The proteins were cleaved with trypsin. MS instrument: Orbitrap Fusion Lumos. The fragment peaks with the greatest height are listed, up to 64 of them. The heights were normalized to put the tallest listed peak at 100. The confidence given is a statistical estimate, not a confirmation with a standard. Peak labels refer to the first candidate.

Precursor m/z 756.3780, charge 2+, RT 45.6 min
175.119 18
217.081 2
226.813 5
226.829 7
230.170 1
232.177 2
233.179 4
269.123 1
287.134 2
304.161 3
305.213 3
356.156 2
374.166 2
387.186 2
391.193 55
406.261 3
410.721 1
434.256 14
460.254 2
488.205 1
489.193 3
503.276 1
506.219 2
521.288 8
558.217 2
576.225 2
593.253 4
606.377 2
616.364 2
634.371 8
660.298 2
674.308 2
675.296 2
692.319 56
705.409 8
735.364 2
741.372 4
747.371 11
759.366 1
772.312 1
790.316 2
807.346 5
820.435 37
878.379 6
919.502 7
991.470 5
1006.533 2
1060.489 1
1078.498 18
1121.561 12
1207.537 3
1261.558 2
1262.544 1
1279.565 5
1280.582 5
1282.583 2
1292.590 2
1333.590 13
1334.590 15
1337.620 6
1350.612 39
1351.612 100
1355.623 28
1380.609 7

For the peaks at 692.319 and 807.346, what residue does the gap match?
The spacing of 115.027 matches aspartate (D), whose residue mass is 115.027.

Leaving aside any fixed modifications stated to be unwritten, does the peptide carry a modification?
Yes, this peptide has a TMTpro tag on the N-terminus.

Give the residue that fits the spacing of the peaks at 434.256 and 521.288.
The spacing comes out at 87.032. That corresponds to serine (S), residue mass 87.032.

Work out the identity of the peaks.
692.319 y(6), 391.193 y(3), 820.435 b(5), 1078.498 y(10), 175.119 y(1), 434.256 b(1), 1121.561 b(8), 747.371 parent-H2O^2+, 705.409 b(4), 634.371 b(3), 521.288 b(2), 919.502 b(6), 878.379 y(8), 807.346 y(7), 991.470 y(9), 593.253 y(5), 304.161 y(2), 406.261 a(1), 489.193 y(4)-NH3, 305.213 cleaved tag, 374.166 y(3)-NH3, 287.134 y(2)-NH3, 576.225 y(5)-NH3, 674.308 y(6)-H2O, 217.081 internal SE, 1006.533 b(7), 606.377 a(3), 506.219 y(4), 675.296 y(6)-NH3, 616.364 b(3)-H2O, 387.186 internal SLAD, 790.316 y(7)-NH3, 488.205 y(4)-H2O, 503.276 b(2)-H2O, 1060.489 y(10)-H2O

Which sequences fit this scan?
(+304.21)-ESLADVSDSER, 0.99

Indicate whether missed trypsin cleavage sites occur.
None.